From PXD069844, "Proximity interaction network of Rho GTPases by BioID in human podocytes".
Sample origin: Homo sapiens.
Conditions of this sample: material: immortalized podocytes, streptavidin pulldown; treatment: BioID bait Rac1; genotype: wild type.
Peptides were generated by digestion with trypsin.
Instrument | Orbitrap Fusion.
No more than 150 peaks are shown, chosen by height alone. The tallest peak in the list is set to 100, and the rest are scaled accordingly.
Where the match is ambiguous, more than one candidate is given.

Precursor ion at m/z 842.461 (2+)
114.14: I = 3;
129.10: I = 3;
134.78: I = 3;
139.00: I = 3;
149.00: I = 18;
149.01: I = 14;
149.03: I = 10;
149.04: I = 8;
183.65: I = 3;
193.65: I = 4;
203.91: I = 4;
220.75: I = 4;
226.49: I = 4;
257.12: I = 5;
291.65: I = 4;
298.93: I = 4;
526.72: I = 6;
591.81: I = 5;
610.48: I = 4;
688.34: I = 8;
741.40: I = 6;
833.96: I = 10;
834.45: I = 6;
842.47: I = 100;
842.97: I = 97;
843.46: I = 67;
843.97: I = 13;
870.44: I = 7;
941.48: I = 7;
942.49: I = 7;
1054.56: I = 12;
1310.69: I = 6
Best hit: RQSQQLEALQQQVK
Conf.: 0.90
Share of listed intensity explained: 57% | Backbone bonds with an ion: 6 of 13 | Protein: Ankycorbin (RAI14, Q9P0K7) | Taxon: Homo sapiens
Annotated peaks: 129.10: y1-H2O, 591.81: b10^2, 741.40: b6, 833.96: prec-NH3^2, 842.47: prec^2, 842.97: prec^2 M+1, 870.44: b7, 941.48: b8, 942.49: b8 M+1, 1054.56: b9, 1310.69: b11